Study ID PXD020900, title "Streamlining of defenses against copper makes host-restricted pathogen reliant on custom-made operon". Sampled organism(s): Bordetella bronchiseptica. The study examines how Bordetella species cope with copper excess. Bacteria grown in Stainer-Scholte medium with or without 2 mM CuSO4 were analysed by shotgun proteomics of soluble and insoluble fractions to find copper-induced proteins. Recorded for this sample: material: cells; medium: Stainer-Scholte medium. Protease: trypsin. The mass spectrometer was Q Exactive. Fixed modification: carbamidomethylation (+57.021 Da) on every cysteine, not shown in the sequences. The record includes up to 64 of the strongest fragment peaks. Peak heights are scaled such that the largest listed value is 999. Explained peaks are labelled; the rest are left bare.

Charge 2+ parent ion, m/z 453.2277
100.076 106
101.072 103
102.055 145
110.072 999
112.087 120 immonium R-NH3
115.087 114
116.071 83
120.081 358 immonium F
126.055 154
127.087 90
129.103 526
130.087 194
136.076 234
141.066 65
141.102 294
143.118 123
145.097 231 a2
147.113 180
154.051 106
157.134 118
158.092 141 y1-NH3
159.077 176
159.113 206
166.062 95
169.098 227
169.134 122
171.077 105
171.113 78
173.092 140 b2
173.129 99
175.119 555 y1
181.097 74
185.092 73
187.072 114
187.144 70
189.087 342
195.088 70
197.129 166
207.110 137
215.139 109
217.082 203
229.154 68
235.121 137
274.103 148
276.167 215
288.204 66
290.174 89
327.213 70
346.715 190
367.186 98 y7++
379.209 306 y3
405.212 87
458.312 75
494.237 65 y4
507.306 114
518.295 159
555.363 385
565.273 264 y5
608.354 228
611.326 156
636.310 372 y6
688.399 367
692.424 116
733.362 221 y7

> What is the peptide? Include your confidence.
ATPAADFGR (confidence 99%)

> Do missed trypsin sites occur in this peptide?
There are none.